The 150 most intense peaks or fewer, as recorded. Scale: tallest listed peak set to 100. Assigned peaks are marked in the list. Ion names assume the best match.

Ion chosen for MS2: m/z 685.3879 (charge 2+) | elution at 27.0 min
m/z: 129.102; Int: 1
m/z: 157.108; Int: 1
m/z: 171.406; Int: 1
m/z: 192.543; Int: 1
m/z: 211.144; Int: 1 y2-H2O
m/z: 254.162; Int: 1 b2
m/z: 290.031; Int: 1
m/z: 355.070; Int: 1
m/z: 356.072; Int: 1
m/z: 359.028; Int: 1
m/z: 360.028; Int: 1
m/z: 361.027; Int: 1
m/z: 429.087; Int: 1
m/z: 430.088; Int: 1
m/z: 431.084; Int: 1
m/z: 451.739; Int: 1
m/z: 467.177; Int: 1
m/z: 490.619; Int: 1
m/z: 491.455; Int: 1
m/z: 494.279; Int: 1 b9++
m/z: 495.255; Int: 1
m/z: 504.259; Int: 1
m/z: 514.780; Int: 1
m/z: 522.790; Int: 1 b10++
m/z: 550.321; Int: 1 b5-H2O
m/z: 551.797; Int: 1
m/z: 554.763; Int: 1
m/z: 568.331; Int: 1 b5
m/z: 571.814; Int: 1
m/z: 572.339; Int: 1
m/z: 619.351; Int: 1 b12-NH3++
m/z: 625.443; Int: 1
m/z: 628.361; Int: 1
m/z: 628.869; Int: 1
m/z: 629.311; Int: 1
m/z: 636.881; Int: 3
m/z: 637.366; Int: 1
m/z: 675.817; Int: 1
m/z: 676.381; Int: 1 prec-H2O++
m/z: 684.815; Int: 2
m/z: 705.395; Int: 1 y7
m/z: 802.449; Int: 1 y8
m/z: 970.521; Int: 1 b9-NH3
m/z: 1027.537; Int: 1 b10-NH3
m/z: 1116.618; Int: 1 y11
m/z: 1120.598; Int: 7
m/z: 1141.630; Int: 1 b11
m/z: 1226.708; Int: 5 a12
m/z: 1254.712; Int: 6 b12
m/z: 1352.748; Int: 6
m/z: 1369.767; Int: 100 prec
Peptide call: RPRASPPPQGPLP 60%
Observed mass: 1368.761 Da

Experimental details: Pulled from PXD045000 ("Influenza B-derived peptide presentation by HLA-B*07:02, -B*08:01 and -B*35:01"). The origin of the sample is Homo sapiens. The sample: strain: C1R.B*07:02; material: B-lymphoblastoid cells; genotype: transfected with HLA-B*07:02; treatment: uninfected; extract: HLA class I peptides immunopurified with W6/32 antibody; fraction: pool 2. The peptides went into the measurement without being digested by a protease. Data were collected on Q Exactive.